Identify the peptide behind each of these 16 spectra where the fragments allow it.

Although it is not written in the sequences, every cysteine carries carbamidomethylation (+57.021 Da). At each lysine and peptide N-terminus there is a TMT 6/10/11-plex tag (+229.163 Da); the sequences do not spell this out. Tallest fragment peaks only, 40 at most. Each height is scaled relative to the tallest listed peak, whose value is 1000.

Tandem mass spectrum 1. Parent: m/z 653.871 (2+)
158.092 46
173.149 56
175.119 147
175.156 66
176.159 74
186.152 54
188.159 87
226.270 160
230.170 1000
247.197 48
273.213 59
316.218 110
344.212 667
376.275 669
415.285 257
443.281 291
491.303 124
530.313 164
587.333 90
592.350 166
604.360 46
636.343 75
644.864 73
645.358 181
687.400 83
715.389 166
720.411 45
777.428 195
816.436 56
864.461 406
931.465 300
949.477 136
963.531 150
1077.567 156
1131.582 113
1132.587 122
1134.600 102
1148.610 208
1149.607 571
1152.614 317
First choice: NVSGQTDK
Chance of being right: 0.99
Protein: Centrosomal protein of 170 kDa (CEP170, Q5SW79)
Location: 768-775
Taxon: Homo sapiens
Fragment matches: 230.170 whole tag, 316.218 a1, 344.212 b1, 376.275 y1, 415.285 a2, 443.281 b2, 491.303 y2, 530.313 b3, 587.333 b4, 592.350 y3, 644.864 parent-H2O++, 645.358 parent-NH3++, 687.400 a5, 715.389 b5, 720.411 y4, 777.428 y5, 816.436 b6, 864.461 y6, 931.465 b7, 963.531 y7

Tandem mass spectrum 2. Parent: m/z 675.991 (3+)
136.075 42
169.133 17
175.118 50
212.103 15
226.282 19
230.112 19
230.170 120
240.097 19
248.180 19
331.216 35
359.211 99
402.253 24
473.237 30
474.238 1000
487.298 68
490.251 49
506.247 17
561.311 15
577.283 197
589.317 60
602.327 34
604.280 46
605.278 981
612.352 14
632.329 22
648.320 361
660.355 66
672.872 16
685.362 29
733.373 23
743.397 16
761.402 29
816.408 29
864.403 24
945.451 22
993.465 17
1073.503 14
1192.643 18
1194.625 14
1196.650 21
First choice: EMVATQQEM(+15.99)MDAQLR
Chance of being right: 0.80
Could also be: EMVATQQEMM(+15.99)DAQLR 0.10
These differ only in where the modification sits.
Protein: NADH dehydrogenase [ubiquinone] 1 beta subcomplex subunit 7 (NDUFB7, P17568)
Location: 38-52
Taxon: Homo sapiens
Fragment matches (first sequence): 175.118 y1, 230.170 whole tag, 331.216 a1, 359.211 b1, 487.298 y4, 490.251 b2, 589.317 b3, 602.327 y5, 660.355 b4, 733.373 y6, 743.397 b5-H2O, 761.402 b5, 1073.503 y9-CH4SO

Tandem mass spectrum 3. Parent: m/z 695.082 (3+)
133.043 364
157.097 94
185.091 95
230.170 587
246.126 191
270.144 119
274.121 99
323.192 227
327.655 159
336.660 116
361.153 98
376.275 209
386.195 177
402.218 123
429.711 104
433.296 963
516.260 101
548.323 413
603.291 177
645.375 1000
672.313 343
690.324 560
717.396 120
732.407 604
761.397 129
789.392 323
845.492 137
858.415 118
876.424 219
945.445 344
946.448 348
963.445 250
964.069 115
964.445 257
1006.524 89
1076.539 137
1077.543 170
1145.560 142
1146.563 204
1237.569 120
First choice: LSHLLSEKPEDK
Chance of being right: 0.60
Could also be: another sequence or form 0.40
Fragment matches: 230.170 whole tag, 376.275 y1, 717.396 y4, 845.492 b11-H2O++

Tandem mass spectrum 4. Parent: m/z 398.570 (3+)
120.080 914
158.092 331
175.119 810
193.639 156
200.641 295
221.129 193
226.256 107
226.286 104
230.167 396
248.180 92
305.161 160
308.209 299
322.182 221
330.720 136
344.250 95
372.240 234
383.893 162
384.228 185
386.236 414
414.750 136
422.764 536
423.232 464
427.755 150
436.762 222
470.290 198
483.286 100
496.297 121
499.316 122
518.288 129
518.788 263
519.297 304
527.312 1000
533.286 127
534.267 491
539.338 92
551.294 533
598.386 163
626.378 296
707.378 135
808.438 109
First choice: RTGVQTFR
Chance of being right: 0.99
Protein: Coatomer subunit alpha (COPA, P53621)
Location: 281-288
Taxon: Homo sapiens
Fragment matches: 120.080 F immonium, 158.092 y1-NH3, 175.119 y1, 193.639 b1++, 305.161 y2-NH3, 322.182 y2, 386.236 b5++, 423.232 y3, 427.755 b6-H2O++, 436.762 b6++, 470.290 b2-NH3, 527.312 b3-NH3, 533.286 y4-H2O, 534.267 y4-NH3, 551.294 y4, 626.378 b4-NH3, 707.378 y6, 808.438 y7

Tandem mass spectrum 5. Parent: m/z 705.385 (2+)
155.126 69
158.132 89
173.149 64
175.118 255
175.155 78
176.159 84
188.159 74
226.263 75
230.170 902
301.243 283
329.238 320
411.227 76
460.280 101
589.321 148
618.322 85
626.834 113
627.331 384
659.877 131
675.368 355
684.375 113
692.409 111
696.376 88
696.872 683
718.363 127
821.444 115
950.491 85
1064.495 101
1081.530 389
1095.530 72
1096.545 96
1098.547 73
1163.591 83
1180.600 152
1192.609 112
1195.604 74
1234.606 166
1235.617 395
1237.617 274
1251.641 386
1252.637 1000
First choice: VMEECKR
Chance of being right: 0.99
Protein: Vesicle-associated membrane protein-associated protein B/C (VAPB, O95292)
Location: 169-175
Taxon: Homo sapiens
Fragment matches: 175.118 y1, 230.170 whole tag, 301.243 a1, 329.238 b1, 411.227 y4++, 460.280 b2, 589.321 b3, 618.322 b6++, 692.409 y3, 696.376 parent-H2O++, 696.872 parent-NH3++, 718.363 b4, 821.444 y4, 950.491 y5, 1064.495 y6-NH3, 1081.530 y6

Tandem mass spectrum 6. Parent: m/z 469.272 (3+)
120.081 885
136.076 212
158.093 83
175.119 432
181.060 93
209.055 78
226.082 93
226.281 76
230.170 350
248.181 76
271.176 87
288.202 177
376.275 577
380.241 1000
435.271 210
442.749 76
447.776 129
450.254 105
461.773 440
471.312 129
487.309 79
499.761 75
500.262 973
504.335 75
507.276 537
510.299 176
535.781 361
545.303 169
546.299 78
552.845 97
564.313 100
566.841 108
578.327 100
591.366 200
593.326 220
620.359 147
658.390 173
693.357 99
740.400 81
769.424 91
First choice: GYGIQIEQIR
Chance of being right: 0.99
Protein: Disintegrin and metalloproteinase domain-containing protein 17 (ADAM17, P78536)
Location: 274-283
Taxon: Homo sapiens
Fragment matches: 136.076 Y immonium, 158.093 y1-NH3, 175.119 y1, 230.170 whole tag, 271.176 y2-NH3, 288.202 y2, 450.254 b2, 507.276 b3, 545.303 y4, 620.359 b4, 658.390 y5, 769.424 y6-NH3

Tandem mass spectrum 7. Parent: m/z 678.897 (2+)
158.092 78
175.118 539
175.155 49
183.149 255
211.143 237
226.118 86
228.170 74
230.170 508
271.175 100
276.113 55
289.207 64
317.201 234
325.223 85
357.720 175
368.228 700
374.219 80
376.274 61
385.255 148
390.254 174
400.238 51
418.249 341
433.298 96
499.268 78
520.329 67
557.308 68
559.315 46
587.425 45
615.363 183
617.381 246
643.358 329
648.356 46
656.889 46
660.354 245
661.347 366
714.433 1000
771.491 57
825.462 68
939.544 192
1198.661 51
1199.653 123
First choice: STPQPPSGK
Chance of being right: 0.99
Protein: General transcription factor IIF subunit 1 (GTF2F1, P35269)
Location: 436-444
Taxon: Homo sapiens
Fragment matches: 226.118 int(PQ), 230.170 whole tag, 289.207 a1, 317.201 b1, 357.720 y5++, 376.274 y1, 390.254 a2, 400.238 b2-H2O, 418.249 b2, 433.298 y2, 520.329 y3, 615.363 a4, 617.381 y4, 643.358 b4, 714.433 y5, 825.462 y6-NH3, 939.544 y7

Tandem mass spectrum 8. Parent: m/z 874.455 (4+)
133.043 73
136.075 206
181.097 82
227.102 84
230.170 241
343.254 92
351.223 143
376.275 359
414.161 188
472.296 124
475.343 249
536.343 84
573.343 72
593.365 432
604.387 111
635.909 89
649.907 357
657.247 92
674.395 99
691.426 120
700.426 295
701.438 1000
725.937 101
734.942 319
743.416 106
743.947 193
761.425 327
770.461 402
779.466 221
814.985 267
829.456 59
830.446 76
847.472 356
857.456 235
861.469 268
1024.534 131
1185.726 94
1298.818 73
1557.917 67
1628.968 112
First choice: KIIEENITSAAPSNDQDGEYCPEVK
Chance of being right: 0.99
Protein: SRSF protein kinase 2 (SRPK2, P78362)
Location: 300-324
Taxon: Homo sapiens
Fragment matches: 133.043 C(cam) immonium, 136.075 Y immonium, 227.102 int(PE), 230.170 whole tag, 351.223 y4++, 376.275 y1, 414.161 int(PSND), 475.343 y2, 536.343 b5++, 593.365 b6++, 604.387 y3, 649.907 b7++, 657.247 int(PSNDQD), 691.426 b8-H2O++, 700.426 b8++, 701.438 y4, 734.942 b9-H2O++, 743.947 b9++, 770.461 b10-H2O++, 779.466 b10++, 814.985 b11++, 861.469 y5, 1024.534 y6, 1185.726 b6, 1298.818 b7, 1557.917 b10, 1628.968 b11

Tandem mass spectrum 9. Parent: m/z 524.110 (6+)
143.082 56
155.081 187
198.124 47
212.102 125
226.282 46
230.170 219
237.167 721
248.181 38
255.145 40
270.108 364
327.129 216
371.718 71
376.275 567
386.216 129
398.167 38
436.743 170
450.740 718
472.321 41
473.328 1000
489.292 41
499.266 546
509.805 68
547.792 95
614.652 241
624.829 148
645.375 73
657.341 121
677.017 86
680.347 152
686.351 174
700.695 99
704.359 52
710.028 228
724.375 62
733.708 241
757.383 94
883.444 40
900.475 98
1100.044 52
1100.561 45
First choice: QRQEEPPPGPQRPDQSAAAAGPGDPK
Chance of being right: 0.99
Protein: Telomerase RNA component interacting RNase (TRIR, Q9BQ61)
Location: 79-104
Taxon: Homo sapiens
Fragment matches: 143.082 int(AA), 155.081 int(PG), 212.102 int(GPG), 230.170 whole tag, 237.167 y2++, 270.108 int(PGD), 327.129 int(GPGD), 371.718 y5++, 376.275 y1, 386.216 b4++, 450.740 b5++, 473.328 y2, 499.266 b6++, 547.792 b7++, 614.652 b14+++, 624.829 b9++, 645.375 y4, 657.341 b15+++, 686.351 b16+++, 710.028 b17+++, 733.708 b18+++, 757.383 b19+++, 883.444 b5-NH3, 900.475 b5

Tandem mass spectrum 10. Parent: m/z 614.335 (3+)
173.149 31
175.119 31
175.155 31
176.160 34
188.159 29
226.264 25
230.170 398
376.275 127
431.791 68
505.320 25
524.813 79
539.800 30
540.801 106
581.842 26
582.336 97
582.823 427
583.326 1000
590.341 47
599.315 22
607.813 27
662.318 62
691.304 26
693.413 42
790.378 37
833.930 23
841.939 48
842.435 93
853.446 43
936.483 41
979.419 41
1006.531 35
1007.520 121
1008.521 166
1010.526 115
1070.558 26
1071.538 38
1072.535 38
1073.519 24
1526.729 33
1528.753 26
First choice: TSEDMADKEK
Chance of being right: 0.90
Protein: Biorientation of chromosomes in cell division protein 1-like 1 (BOD1L1, Q8NFC6)
Location: 252-261
Taxon: Homo sapiens
Fragment matches: 230.170 whole tag, 376.275 y1, 431.791 y3++, 505.320 y2, 590.341 y6++, 662.318 b4, 979.419 b7

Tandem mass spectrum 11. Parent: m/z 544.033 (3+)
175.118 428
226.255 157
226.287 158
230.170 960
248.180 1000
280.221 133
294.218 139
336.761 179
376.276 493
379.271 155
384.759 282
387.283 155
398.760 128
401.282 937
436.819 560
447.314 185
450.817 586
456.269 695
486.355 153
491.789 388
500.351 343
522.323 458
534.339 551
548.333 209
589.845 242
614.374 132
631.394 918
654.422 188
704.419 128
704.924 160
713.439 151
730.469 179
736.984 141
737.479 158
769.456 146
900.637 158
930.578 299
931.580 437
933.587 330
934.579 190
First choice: KITVVPSAK
Chance of being right: 0.99
Protein: GTP-binding protein 4 (GTPBP4, Q9BZE4)
Location: 8-16
Taxon: Homo sapiens
Fragment matches: 230.170 whole tag, 294.218 b1++, 376.276 y1, 401.282 b3++, 447.314 y2, 450.817 b4++, 500.351 b5++, 534.339 y3, 614.374 y4-NH3, 631.394 y4, 713.439 y5-NH3, 730.469 y5, 900.637 b4, 930.578 y7

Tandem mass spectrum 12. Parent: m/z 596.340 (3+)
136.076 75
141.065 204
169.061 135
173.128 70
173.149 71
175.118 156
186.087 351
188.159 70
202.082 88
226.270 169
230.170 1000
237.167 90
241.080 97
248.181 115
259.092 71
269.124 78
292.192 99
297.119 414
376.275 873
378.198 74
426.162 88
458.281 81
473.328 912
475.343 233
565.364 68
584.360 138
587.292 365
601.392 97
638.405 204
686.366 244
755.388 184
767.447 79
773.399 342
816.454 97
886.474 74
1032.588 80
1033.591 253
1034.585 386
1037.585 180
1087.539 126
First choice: NQDVSISNVQPK
Chance of being right: 0.99
Protein: RNA-binding protein 33 (RBM33, Q96EV2)
Location: 878-889
Taxon: Homo sapiens
Fragment matches: 202.082 int(SN), 230.170 whole tag, 237.167 y2++, 376.275 y1, 473.328 y2, 584.360 y3-NH3, 587.292 b3, 601.392 y3, 686.366 b4, 755.388 b5-H2O, 773.399 b5, 886.474 b6

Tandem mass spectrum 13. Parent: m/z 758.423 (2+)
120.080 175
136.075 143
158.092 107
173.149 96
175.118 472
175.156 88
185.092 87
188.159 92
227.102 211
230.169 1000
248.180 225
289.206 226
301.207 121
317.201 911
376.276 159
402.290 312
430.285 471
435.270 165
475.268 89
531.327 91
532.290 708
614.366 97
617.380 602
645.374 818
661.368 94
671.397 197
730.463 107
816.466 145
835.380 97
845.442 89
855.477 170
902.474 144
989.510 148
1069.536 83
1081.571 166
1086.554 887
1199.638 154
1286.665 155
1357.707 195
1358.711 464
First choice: SLPSGPSPEIFR
Chance of being right: 0.99
Protein: Tubulin epsilon and delta complex protein 1 (TEDC1, Q86SX3)
Location: 29-40
Taxon: Homo sapiens
Fragment matches: 120.080 F immonium, 158.092 y1-NH3, 175.118 y1, 185.092 int(PS), 227.102 int(PE), 230.169 whole tag, 289.206 a1, 317.201 b1, 402.290 a2, 430.285 b2, 435.270 y3, 614.366 b4, 661.368 y5, 671.397 b5, 845.442 y7, 855.477 b7, 902.474 y8, 989.510 y9, 1069.536 y10-NH3, 1081.571 b9, 1086.554 y10, 1199.638 y11

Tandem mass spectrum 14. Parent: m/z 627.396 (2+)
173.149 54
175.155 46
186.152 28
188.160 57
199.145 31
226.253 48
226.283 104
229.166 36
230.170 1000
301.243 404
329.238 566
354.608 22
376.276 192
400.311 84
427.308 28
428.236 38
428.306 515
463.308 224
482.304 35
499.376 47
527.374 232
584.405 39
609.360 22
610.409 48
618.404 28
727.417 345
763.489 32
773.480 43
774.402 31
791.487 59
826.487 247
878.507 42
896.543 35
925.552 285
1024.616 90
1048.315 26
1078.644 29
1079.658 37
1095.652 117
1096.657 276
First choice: VVVTYSK
Chance of being right: 0.98
Protein: Cation-independent mannose-6-phosphate receptor (IGF2R, P11717)
Location: 2072-2078
Taxon: Homo sapiens
Fragment matches: 199.145 int(VV), 230.170 whole tag, 301.243 a1, 329.238 b1, 376.276 y1, 400.311 a2, 428.306 b2, 463.308 y2, 499.376 a3, 527.374 b3, 610.409 b4-H2O, 727.417 y4, 763.489 a5, 773.480 b5-H2O, 791.487 b5, 826.487 y5, 925.552 y6

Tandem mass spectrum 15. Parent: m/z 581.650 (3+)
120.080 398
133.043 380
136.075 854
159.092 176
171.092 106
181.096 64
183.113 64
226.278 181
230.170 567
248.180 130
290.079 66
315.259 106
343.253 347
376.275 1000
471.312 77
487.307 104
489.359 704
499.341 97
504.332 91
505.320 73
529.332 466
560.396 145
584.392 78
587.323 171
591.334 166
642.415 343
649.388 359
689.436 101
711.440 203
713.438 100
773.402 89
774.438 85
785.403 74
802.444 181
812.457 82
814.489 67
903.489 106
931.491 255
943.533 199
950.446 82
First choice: LWLCEYCLK
Chance of being right: 0.99
Protein: Histone acetyltransferase KAT8 (KAT8, Q9H7Z6)
Location: 207-215
Taxon: Homo sapiens
Fragment matches: 133.043 C(cam) immonium, 136.075 Y immonium, 159.092 W immonium, 230.170 whole tag, 290.079 int(CE), 315.259 a1, 343.253 b1, 376.275 y1, 489.359 y2, 529.332 b2, 642.415 b3, 649.388 y3, 802.444 b4, 812.457 y4, 903.489 a5, 931.491 b5

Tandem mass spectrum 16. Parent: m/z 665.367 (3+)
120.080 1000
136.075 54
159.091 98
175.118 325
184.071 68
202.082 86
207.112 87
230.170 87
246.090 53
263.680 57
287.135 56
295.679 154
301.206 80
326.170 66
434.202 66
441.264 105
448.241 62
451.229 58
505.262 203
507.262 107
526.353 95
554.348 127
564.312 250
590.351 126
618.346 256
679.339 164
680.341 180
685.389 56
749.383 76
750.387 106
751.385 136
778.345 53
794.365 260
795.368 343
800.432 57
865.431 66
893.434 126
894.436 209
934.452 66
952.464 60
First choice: RTELLMAYLEADALR
Chance of being right: 0.60
Could also be: another sequence or form 0.40
Fragment matches: 136.075 Y immonium, 175.118 y1, 230.170 whole tag

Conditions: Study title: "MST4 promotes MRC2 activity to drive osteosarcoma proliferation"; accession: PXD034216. Sample organism: Homo sapiens. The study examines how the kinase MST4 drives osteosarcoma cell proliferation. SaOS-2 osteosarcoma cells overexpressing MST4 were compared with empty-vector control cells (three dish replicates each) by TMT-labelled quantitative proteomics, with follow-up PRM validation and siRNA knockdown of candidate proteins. Sample conditions: strain: SaOS-2; material: osteosarcoma cells; tmt mix: MST4 overexpression and empty vector control, three replicates each. Cleaved with trypsin. The peptide ions were fragmented by HCD; the mass spectrometer was Orbitrap Fusion.